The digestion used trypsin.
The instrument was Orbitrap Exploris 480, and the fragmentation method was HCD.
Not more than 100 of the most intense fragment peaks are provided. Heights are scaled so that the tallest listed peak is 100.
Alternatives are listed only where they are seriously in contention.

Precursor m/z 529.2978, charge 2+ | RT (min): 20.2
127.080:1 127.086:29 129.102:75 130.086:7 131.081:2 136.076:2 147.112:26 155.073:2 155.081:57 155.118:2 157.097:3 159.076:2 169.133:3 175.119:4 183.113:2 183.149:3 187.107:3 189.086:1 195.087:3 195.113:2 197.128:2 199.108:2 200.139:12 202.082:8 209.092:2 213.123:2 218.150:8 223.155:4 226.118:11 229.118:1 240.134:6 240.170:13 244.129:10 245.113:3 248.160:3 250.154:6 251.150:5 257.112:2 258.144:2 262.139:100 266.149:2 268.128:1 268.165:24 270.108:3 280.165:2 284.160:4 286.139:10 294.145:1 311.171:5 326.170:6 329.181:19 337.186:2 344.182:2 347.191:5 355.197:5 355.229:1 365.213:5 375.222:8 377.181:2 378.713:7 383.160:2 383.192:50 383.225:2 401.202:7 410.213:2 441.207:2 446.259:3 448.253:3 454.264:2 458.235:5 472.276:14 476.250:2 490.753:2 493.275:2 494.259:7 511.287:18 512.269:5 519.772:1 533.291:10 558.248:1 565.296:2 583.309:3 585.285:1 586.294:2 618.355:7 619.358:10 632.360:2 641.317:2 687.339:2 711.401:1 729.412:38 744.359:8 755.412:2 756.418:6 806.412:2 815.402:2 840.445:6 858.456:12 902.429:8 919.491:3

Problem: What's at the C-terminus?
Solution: Lysine, K.

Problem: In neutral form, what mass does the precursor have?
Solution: In daltons, 1056.581, from (m/z − 1.00728) × 2.

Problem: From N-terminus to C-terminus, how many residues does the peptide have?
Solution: Number of residues: 10.

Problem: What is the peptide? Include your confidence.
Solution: AKEPVSVEAK (confidence 0.99)

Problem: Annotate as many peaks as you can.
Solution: 129.102 -> y1-H2O+, 130.086 -> y1-NH3+, 147.112 -> y1+, 183.113 -> b2-NH3+, 200.139 -> b2+, 218.150 -> y2+, 258.144 -> y5-H2O++, 266.149 -> int(PVS-H2O), 284.160 -> int(PVS), 311.171 -> b3-H2O+, 326.170 -> int(EPV), 329.181 -> b3+, 337.186 -> int(KEP-H2O), 347.191 -> y3+, 355.197 -> int(KEP), 365.213 -> y7++, 383.225 -> int(PVSV), 446.259 -> y4+, 454.264 -> int(KEPV), 512.269 -> int(PVSVE), 533.291 -> y5+, 583.309 -> int(PVSVEA), 632.360 -> y6+, 711.401 -> b7+, 729.412 -> y7+, 840.445 -> b8+, 858.456 -> y8+

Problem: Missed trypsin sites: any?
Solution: 1; cleavage was missed after K2.